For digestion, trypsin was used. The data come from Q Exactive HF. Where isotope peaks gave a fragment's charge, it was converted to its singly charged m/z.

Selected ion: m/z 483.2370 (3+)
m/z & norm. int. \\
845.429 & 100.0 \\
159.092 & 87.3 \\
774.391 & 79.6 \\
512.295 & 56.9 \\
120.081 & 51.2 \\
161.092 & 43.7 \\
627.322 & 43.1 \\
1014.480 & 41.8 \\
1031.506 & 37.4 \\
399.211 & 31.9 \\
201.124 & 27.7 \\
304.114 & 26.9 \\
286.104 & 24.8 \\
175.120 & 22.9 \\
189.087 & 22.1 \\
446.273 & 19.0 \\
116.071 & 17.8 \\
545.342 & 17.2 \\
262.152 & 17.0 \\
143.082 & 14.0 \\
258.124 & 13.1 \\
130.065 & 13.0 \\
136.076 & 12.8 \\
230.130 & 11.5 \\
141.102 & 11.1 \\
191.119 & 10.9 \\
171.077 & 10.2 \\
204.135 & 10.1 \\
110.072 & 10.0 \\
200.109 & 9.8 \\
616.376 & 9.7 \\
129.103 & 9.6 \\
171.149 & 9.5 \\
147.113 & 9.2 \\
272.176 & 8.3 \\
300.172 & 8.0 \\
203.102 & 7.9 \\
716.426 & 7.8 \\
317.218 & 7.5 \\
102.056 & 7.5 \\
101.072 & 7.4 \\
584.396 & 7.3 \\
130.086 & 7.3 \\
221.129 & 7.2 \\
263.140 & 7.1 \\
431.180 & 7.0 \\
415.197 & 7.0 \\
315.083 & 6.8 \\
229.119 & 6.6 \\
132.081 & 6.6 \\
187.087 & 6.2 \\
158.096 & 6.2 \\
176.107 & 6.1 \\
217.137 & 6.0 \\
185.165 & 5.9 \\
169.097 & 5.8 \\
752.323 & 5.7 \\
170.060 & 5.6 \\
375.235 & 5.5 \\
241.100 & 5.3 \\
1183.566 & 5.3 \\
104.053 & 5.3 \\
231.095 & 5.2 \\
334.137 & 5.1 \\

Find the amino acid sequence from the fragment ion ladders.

Given a precursor m/z of 483.2370 and a charge of 3+, the neutral mass equals 1446.689 Da.

Starting from water plus a proton (19.018), the y series reads from the C-terminus:
y1 175.120: +156.102 = R
y2 262.152: +87.032 = S
y3 399.211: +137.059 = H
y4 512.295: +113.084 = L/I
y5 627.322: +115.027 = D
y6 774.391: +147.069 = F
y7 845.429: +71.038 = A
y8 1031.506: +186.077 = W
Last y -> MH+ (whole peptide): 416.19 = a gap that this step does not resolve

b ladder from the N-terminus, baseline proton = 1.007:
b2 189.087: +188.080 = a gap that could be G + M, or S + T
b3 304.114: +115.027 = D

Given the precursor mass, the b ion at 304.114 and the y ion at 1031.506 break bonds that are 113.08 apart: L/I

These singly charged ions give only part of the sequence: [gap 188.080]DLWAFDLHSR. L is written for L/I.

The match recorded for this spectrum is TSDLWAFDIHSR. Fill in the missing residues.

188.080 = TS (calculated 188.080)
The peptide's calculated mass is 1446.689 Da.

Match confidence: secure
Annotated peaks: 110.072: immonium H; 120.081: immonium F; 159.092: immonium W; 161.092: a(2); 171.077: b(2)-H2O; 175.120: y(1); 189.087: b(2); 200.109: y(3)^2+; 201.124: internal DL-CO; 229.119: internal DL; 230.130: internal WA-CO; 258.124: internal WA; 262.152: y(2); 272.176: internal LW-CO; 286.104: b(3)-H2O; 300.172: internal LW; 304.114: b(3); 399.211: y(3); 415.197: internal DLW; 512.295: y(4); 627.322: y(5); 774.391: y(6); 845.429: y(7); 1014.480: y(8)-NH3; 1031.506: y(8)